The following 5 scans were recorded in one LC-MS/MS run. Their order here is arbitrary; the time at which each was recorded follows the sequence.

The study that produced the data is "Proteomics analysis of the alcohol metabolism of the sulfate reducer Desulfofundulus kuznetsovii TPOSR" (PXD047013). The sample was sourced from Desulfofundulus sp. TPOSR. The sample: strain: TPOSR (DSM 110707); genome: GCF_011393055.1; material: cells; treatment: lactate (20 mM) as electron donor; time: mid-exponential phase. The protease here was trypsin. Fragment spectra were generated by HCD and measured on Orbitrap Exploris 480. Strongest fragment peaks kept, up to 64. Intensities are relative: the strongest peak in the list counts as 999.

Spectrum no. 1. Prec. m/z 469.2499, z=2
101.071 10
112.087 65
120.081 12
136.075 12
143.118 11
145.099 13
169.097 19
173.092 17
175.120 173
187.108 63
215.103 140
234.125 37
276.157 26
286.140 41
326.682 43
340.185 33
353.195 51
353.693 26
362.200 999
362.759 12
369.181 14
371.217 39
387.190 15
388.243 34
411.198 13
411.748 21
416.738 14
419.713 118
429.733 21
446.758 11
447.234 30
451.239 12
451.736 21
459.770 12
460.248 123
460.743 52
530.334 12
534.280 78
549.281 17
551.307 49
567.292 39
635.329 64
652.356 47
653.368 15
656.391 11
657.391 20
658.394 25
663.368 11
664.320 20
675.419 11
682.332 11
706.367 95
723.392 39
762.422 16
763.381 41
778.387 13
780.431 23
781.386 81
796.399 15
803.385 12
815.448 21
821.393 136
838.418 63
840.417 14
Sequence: VDATYGRR (0.99)
Fragment ions: 362.200 [y6++] | 175.120 [y1] | 215.103 [b2] | 821.393 [y7-NH3] | 419.713 [y7++] | 706.367 [y6-NH3] | 534.280 [y4-NH3] | 112.087 [imm. R-NH3] | 635.329 [y5-NH3] | 838.418 [y7] | 187.108 [a2] | 353.195 [y6-H2O++] | 551.307 [y4] | 652.356 [y5] | 326.682 [y5++] | 286.140 [b3] | 763.381 [b7] | 723.392 [y6] | 371.217 [y3-NH3] | 388.243 [y3] | 276.157 [y4++] | 173.092 [int AT] | 387.190 [b4] | 369.181 [b4-H2O] | 411.198 [y7-NH3++] | 145.099 [int AT-CO] | 136.075 [imm. Y]
Recorded at 11.1 min

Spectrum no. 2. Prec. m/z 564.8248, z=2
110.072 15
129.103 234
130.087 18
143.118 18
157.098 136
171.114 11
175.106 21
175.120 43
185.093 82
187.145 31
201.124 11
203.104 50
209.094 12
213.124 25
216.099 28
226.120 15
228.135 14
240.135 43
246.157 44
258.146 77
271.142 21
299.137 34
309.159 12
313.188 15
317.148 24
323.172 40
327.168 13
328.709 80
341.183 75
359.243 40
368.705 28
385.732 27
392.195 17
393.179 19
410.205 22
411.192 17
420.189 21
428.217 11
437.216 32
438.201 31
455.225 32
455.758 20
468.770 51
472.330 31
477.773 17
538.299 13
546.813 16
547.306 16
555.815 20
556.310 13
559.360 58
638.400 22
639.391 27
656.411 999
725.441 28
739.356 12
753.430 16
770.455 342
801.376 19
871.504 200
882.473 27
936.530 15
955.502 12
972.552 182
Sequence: GVTTNPSLIAR (0.99)
Fragment ions: 656.411 [y6] | 770.455 [y7] | 129.103 [a2] | 871.504 [y8] | 972.552 [y9] | 157.098 [b2] | 185.093 [int PS] | 328.709 [y6++] | 258.146 [b3] | 341.183 [b4-H2O] | 559.360 [y5] | 203.104 [int TT] | 246.157 [y2] | 175.120 [y1] | 240.135 [b3-H2O] | 359.243 [y3] | 299.137 [int NPS] | 455.225 [b5-H2O] | 472.330 [y4] | 216.099 [int TN] | 639.391 [y6-NH3] | 385.732 [y7++] | 317.148 [int TTN] | 638.400 [y6-H2O] | 555.815 [precursor-H2O++] | 477.773 [y9-H2O++] | 753.430 [y7-NH3] | 556.310 [precursor-NH3++] | 201.124 [int VT]
Recorded at 18.8 min

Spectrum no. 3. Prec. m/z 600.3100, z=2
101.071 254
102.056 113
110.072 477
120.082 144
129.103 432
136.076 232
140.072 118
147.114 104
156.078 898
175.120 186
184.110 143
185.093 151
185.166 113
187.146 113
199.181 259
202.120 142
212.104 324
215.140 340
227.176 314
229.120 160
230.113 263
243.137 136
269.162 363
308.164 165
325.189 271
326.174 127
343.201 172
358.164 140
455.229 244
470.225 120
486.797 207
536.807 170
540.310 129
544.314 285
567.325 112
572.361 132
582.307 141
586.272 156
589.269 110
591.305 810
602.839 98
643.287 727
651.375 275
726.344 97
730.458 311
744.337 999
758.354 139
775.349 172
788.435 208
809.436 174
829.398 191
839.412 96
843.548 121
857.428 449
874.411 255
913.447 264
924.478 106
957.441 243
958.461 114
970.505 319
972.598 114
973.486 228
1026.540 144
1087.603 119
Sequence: QTLLTGMGELH (0.99)
Fragment ions: 744.337 [y7] | 156.078 [y1] | 591.305 [precursor-H2O++] | 643.287 [y6] | 110.072 [imm. H] | 857.428 [y8] | 269.162 [y2] | 215.140 [int TL] | 212.104 [b2-H2O] | 970.505 [y9] | 227.176 [int LL] | 325.189 [b3-H2O] | 913.447 [b9-H2O] | 230.113 [b2] | 199.181 [int LL-CO] | 101.071 [a1] | 455.229 [y4] | 343.201 [b3] | 586.272 [y5] | 1026.540 [b10-H2O] | 202.120 [a2] | 243.137 [int EL] | 540.310 [b5-NH3] | 326.174 [b3-NH3] | 187.146 [int TL-CO] | 102.056 [imm. E] | 839.412 [y8-H2O]
Recorded at 29.4 min

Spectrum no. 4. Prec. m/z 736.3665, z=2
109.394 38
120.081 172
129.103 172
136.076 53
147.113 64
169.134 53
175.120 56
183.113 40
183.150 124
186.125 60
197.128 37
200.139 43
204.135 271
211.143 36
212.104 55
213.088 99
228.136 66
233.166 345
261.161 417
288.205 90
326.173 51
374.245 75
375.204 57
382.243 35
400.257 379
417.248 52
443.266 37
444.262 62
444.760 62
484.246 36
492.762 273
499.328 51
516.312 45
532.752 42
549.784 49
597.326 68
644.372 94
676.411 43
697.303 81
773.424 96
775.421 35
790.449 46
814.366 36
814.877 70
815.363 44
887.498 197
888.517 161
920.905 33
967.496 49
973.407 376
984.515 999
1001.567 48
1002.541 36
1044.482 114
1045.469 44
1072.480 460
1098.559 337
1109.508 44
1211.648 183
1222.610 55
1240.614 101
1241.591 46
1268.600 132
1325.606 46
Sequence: YDRFDFEVPVGK (0.99)
Fragment ions: 1072.480 [b8] | 400.257 [y4] | 973.407 [b7] | 204.135 [y2] | 120.081 [imm. F] | 129.103 [y1-H2O] | 1268.600 [b10] | 1044.482 [a8] | 697.303 [b5] | 597.326 [y10++] | 147.113 [y1] | 186.125 [y2-H2O] | 136.076 [imm. Y] | 326.173 [int EVP] | 499.328 [y5] | 1325.606 [b11]
Recorded at 30.3 min

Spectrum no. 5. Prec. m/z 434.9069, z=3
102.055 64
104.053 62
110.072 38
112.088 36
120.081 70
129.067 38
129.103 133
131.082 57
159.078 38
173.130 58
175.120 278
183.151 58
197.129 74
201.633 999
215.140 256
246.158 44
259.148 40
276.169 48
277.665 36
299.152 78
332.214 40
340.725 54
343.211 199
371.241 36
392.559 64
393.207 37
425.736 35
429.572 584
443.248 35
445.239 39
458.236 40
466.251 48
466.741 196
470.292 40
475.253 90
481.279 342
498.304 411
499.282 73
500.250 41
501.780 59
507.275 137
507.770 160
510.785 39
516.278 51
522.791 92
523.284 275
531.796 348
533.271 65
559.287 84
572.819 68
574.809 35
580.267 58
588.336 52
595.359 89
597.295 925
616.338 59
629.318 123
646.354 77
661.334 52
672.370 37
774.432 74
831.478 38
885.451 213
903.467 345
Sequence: ASLQEKLQETR (0.99)
Fragment ions: 175.120 [y1] | 507.770 [y8-NH3++] | 507.275 [y8-H2O++] | 629.318 [y5-NH3] | 646.354 [y5] | 572.819 [y9++] | 533.271 [y4] | 102.055 [imm. E] | 616.338 [y10++] | 131.082 [a2] | 516.278 [y8++] | 276.169 [y2] | 159.078 [b2] | 112.088 [imm. R-NH3] | 443.248 [y7-H2O++]
Recorded at 15.2 min